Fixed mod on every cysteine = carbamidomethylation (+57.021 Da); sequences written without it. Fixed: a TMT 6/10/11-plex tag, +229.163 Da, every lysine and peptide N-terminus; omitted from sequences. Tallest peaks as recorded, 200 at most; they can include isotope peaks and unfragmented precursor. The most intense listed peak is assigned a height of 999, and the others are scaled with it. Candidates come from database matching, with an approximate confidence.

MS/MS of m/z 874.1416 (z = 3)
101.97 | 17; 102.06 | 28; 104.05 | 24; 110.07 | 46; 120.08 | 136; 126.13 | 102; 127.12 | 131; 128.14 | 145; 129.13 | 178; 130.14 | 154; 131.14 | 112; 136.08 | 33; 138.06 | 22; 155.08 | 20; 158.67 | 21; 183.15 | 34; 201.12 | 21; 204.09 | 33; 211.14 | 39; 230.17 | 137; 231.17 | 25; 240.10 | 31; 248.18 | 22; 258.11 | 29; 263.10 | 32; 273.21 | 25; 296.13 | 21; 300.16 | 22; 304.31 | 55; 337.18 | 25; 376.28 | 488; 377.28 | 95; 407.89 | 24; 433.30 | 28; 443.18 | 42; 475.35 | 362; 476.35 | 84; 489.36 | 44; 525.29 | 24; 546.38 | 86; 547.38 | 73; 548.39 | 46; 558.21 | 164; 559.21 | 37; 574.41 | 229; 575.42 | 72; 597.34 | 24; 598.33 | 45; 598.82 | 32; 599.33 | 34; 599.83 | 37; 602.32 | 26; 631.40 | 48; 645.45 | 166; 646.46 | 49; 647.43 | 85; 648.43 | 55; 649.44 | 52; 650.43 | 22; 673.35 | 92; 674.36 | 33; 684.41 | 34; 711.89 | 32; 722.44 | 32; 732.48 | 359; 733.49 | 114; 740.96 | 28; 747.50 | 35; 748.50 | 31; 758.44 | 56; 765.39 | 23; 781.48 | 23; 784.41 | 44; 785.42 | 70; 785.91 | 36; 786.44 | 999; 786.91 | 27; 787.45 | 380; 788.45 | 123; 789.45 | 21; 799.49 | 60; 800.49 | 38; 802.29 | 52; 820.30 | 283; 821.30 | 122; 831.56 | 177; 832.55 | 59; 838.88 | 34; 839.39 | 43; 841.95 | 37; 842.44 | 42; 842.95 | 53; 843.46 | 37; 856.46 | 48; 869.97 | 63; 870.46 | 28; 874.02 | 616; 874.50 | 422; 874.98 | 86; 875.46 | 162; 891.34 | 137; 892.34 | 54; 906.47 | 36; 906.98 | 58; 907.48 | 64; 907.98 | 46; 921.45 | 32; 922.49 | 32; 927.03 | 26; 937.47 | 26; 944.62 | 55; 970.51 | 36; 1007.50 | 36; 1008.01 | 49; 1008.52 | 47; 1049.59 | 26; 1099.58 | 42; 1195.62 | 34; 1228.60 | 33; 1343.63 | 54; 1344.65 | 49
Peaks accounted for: 376.28 = y1, 475.35 = y2, 574.41 = y3, 645.45 = y4, 732.48 = y5, 831.56 = y6, 944.62 = y7, 602.32 = b4, 673.35 = b5, 786.44 = b6, 970.51 = b8, 1099.58 = b9, 1228.60 = b10, 1343.63 = b11, 722.44 = b6-CH4SO, 758.44 = a6, 183.15 = LP-CO internal, 211.14 = LP internal, 263.10 = DF internal, 300.16 = DAL internal, 443.18 = PSEE internal, 558.21 = PSEED internal, 102.06 = imm. E, 104.05 = imm. M, 120.08 = imm. F, 230.17 = whole tag, 126.13 = reporter ion, 127.12 = reporter ion, 128.14 = reporter ion, 129.13 = reporter ion, 130.14 = reporter ion, 131.14 = reporter ion, 231.17 = whole tag iso1, 377.28 = y1 iso1, 476.35 = y2 iso1, 559.21 = PSEED internal iso1, 575.42 = y3 iso1, 646.46 = y4 iso1, 674.36 = b5 iso1, 733.49 = y5 iso1, 787.45 = b6 iso1, 788.45 = b6 iso2, 789.45 = b6 iso3, 832.55 = y6 iso1
Plausible peptides: {"GPAM(+15.99)ALPSEEDFDALVSAVVK": "99%"}
Calculated monoisotopic mass: 2619.3872 Da
Precursor mass error: +6.0 ppm
Share of listed intensity explained: 56%
Bond coverage: 14 of 20
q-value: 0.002
From protein: DNA-binding protein SMUBP-2 (Ighmbp2, Q9EQN5)
Neutral mass: 2619.403 Da
Order taken from the database: G1-M4, P7-S8, F12-A14

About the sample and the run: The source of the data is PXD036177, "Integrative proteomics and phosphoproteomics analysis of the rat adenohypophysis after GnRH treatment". Material from Rattus norvegicus was analysed. Recorded for this sample: material: adenohypophysis; multiplexed conditions: negative control and GnRH (gonadorelin) treated. The enzyme used for digestion was trypsin. Precursors were fragmented using HCD; instrument: Q Exactive HF.